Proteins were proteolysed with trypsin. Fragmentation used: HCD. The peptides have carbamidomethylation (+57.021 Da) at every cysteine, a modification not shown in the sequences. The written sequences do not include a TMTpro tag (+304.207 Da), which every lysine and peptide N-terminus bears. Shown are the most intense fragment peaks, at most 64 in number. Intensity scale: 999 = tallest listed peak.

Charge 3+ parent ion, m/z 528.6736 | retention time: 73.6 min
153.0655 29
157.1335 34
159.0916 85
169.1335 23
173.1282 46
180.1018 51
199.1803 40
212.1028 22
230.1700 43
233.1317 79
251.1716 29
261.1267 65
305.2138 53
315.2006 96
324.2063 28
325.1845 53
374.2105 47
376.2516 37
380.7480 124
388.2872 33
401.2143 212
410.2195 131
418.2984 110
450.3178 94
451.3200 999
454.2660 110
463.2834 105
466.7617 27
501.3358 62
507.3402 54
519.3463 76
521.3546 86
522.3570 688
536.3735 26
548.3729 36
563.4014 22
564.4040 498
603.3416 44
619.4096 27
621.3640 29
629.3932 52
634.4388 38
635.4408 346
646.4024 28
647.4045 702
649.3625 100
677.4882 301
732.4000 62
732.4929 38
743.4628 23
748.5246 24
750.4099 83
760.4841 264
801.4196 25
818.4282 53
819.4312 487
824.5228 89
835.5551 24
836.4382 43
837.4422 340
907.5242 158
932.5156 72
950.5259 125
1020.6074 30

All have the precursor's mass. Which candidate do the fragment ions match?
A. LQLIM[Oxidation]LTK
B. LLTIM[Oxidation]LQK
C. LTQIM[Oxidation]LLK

C.

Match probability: 99%
Fragment ions: internal IM[Oxidation]-CO = 233.1317; internal IM[Oxidation] = 261.1267; cleaved tag = 305.2138; internal IM[Oxidation]L = 374.2105; b1+ = 418.2984; y1+ = 451.3200; b2-H2O+ = 501.3358; p-CH4SO+++ = 507.3402; b2+ = 519.3463; y2+ = 564.4040; a3+ = 619.4096; b3-H2O+ = 629.3932; b3+ = 647.4045; y3+ = 677.4882; a4+ = 732.4929; b4-NH3+ = 743.4628; b4+ = 760.4841; y4+ = 824.5228; b5+ = 907.5242; b6+ = 1020.6074